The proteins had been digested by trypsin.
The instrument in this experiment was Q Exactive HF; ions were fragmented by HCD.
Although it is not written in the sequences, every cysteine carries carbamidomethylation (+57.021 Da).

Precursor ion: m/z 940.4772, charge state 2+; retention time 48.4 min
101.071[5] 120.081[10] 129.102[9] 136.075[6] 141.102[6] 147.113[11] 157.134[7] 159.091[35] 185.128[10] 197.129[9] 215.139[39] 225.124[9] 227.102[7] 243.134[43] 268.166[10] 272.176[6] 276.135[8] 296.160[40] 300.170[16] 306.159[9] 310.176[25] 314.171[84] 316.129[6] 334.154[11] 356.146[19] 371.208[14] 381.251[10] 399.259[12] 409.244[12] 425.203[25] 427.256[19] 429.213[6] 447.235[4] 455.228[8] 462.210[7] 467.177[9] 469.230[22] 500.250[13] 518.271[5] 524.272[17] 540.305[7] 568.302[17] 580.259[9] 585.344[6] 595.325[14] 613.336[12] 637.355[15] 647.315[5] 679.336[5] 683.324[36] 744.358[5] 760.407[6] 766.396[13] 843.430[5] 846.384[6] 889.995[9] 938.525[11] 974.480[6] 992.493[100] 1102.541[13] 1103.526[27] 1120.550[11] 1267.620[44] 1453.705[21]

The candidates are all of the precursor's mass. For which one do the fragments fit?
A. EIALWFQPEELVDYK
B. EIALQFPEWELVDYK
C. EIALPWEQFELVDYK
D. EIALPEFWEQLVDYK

A
Number of matched b and y ions: 15 for A, 10 for B, 10 for C and 9 for D.

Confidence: 99%
Fragment matches:
101.071,imm Q
120.081,imm F
129.102,y1-H2O
136.075,imm Y
147.113,y1
157.134,int. IA-CO
159.091,imm W
185.128,int. IA
215.139,a2
225.124,b2-H2O
227.102,int. PE
243.134,b2
272.176,int. LW-CO
276.135,int. FQ
296.160,b3-H2O
300.170,int. LW
306.159,int. WF-CO
310.176,y2
314.171,b3
334.154,int. WF
356.146,int. PEE
371.208,int. ALW
399.259,a4
409.244,b4-H2O
425.203,y3
427.256,b4
462.210,int. WFQ
469.230,int. PEEL
524.272,y4
568.302,int. PEELV
595.325,b5-H2O
613.336,b5
637.355,y5
683.324,int. PEELVD
760.407,b6
766.396,y6
974.480,y8-H2O
992.493,y8
1102.541,y9-H2O
1103.526,y9-NH3
1120.550,y9
1267.620,y10
1453.705,y11